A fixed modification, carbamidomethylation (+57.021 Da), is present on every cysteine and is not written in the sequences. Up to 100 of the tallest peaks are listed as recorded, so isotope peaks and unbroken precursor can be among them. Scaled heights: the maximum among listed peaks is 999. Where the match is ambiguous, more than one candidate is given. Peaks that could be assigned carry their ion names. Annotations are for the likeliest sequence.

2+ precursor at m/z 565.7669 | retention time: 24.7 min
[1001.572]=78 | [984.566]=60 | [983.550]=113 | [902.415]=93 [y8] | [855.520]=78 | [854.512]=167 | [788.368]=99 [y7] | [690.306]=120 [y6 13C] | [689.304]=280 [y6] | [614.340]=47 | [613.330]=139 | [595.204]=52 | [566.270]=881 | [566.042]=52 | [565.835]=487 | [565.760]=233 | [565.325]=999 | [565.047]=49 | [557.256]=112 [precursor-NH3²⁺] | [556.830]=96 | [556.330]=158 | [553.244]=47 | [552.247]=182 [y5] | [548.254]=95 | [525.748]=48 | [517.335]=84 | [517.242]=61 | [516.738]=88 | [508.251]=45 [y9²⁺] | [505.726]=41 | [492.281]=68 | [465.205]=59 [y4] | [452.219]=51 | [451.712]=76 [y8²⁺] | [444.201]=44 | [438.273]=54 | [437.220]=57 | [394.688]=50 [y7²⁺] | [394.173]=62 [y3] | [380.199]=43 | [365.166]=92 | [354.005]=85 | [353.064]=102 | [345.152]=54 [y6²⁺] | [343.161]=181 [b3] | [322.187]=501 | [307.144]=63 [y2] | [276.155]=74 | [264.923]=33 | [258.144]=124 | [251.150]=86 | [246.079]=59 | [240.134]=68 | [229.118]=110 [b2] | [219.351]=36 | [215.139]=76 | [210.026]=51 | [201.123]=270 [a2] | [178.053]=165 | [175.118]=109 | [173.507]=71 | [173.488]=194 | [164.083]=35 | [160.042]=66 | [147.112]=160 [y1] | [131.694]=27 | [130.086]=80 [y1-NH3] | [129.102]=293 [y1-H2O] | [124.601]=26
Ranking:
1. DLNVHSASCK: 99%
Molecular formula: C45H75N15O17S
Monoisotopic mass: 1129.5186 Da
Precursor mass error: +0.6 ppm
Intensity explained: 27%
Backbone bonds with an ion: 9 of 9
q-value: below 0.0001
Source protein: Chitinase-like protein 4 (Chil4, Q91Z98)
Residues whose order the peaks leave open: none

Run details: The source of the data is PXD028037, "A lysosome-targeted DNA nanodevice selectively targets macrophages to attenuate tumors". Organism(s): Mus musculus. Enzyme used for proteolysis: trypsin. The fragmentation method was HCD, and the measurements were made on Orbitrap Fusion Lumos.